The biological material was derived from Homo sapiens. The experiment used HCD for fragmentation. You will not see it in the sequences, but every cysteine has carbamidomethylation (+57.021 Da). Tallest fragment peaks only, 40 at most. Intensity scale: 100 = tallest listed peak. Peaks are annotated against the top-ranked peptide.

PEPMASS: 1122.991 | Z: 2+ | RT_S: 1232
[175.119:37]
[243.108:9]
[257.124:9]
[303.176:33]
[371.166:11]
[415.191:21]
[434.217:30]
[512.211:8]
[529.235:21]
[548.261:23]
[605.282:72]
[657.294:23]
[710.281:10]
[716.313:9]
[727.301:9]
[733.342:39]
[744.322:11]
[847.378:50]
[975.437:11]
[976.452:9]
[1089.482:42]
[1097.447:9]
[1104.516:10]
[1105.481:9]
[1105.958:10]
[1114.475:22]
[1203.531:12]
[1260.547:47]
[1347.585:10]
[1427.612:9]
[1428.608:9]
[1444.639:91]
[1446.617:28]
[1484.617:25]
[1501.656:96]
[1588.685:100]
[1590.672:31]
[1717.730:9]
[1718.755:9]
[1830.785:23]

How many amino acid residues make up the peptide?
21 residues in total.

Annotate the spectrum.
y1	175.12
int. QN	243.11
int. QQ	257.12
y2	303.18
int. QQN	371.17
b4	415.19
y3	434.22
b5-NH3	512.21
b5	529.24
y4	548.26
y5	605.28
b6	657.29
y6-NH3	716.31
b7-NH3	727.30
y6	733.34
b7	744.32
y7	847.38
y8	975.44
y9	1089.48
prec-NH3 2+	1114.48
y10	1203.53
y11	1260.55
y12	1347.59
y13-NH3	1427.61
y13-NH3 isotope	1428.61
y13	1444.64
y14-NH3	1484.62
y14	1501.66
y15	1588.69
y17	1830.79

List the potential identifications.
{"ASQQNQSGPSGNNQNQGNMQR": "99%"}

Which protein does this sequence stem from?
TAR DNA-binding protein 43 (TARDBP, Q13148), residues 341 to 361.

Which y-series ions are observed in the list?
y1, y2, y3, y4, y5, y6, y7, y8, y9, y10, y11, y12, y13, y14, y15 and y17.

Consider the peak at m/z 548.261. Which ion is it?
m/z 548.261 = y4; the last 4 residues (NMQR), charge 1+.

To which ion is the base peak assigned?
m/z 1588.685 corresponds to y15, i.e. the last 15 residues (SGPSGNNQNQGNMQR), charge 1+.